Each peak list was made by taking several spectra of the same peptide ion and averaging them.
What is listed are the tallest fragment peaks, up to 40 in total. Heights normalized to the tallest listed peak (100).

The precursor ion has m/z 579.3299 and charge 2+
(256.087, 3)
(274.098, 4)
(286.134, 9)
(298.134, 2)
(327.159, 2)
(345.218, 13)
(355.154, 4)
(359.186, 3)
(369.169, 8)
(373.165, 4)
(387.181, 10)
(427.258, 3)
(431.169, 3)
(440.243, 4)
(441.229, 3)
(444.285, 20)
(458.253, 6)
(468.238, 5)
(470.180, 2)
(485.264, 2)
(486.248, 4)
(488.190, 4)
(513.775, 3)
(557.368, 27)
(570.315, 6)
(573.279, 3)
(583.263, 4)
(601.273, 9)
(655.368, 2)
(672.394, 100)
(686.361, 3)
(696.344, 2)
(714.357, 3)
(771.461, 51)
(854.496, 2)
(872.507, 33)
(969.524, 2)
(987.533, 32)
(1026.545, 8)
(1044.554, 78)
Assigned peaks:
y3 +GIR 345.218
y4 +V 444.285
y5 +I 557.368
y6 +D 672.394
y7 +V 771.461
y8 +T 872.507
y9 +D 987.533
y10 +G 1044.554
b3 +IGD 286.134
b4 +T 387.181
b5 +V 486.248
b6 +D 601.273
b7 +I 714.357
y4-NH3 427.258
y6-NH3 655.368
y8-H2O 854.496
y9-H2O 969.524
y9-H2O++ 485.264
y10-H2O 1026.545
y10-H2O++ 513.775
b4-H2O 369.169
b5-H2O 468.238
b6-H2O 583.263
b7-H2O 696.344
a4 359.186
a5 458.253
a6 573.279
a7 686.361
precursor-H2O++ 570.315
int GDT-H2O 256.087
int GDT 274.098
int GDTV 373.165
int DTVD 431.169
Matches:
- IGDTVDIVGIR (confident)
Elemental formula: C50H88N14O17
Calculated mass: 1156.6452 Da
Share of listed intensity explained: 96%

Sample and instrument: Sample: Zea mays. How were the ions fragmented? By CID.